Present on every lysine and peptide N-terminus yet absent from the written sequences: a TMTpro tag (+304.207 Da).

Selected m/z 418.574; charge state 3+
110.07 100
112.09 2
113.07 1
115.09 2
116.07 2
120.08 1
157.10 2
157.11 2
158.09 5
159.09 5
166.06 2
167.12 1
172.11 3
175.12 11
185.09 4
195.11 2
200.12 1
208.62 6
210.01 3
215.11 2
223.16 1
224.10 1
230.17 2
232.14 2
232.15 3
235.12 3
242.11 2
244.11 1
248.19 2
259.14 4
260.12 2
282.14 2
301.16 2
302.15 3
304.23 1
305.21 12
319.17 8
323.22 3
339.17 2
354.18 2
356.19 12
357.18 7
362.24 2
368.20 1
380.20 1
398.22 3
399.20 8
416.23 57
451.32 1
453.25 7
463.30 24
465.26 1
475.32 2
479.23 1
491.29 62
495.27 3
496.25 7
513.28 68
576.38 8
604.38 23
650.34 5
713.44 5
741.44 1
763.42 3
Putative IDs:
  WIHPPSGR | high, 99%
Intensity explained: 86% | Bonds covered: 7 of 7 | Protein match: Adenylate kinase 4, mitochondrial (AK4, P27144) | Protein positions: 127-134 | Species: Homo sapiens | Measured neutral mass: 1252.700 Da | Order not fixed by the main ion series: none
Annotation: imm. H (110.07); y5 (513.28); b1 (491.29); y4 (416.23); a1 (463.30); b2 (604.38); tag ion (305.21); y1 (175.12); a2 (576.38); y3 (319.17); y4-NH3 (399.20); y5-NH3 (496.25); y4++ (208.62); y6 (650.34); y1-NH3 (158.09); a3 (713.44); imm. W (159.09); int PS (185.09); y3-NH3 (302.15); y4-H2O (398.22); y7 (763.42); y5-H2O (495.27); int HP (235.12); imm. R-NH3 (112.09); y2 (232.14); int PP (195.11); y3-H2O (301.16); int PS-CO (157.10); int PPSG (339.17); int PSG (242.11); int PPS (282.14); y2-NH3 (215.11); y1-H2O (157.11); int PP-CO (167.12); int PSG-H2O (224.10); b3 (741.44)

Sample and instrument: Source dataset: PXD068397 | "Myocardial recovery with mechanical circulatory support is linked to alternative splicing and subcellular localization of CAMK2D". Sample origin: Homo sapiens. Enzyme used for proteolysis: trypsin. Instrument | Q Exactive HF-X. Fragment peaks have been charge-reduced to 1+ wherever their charge could be determined.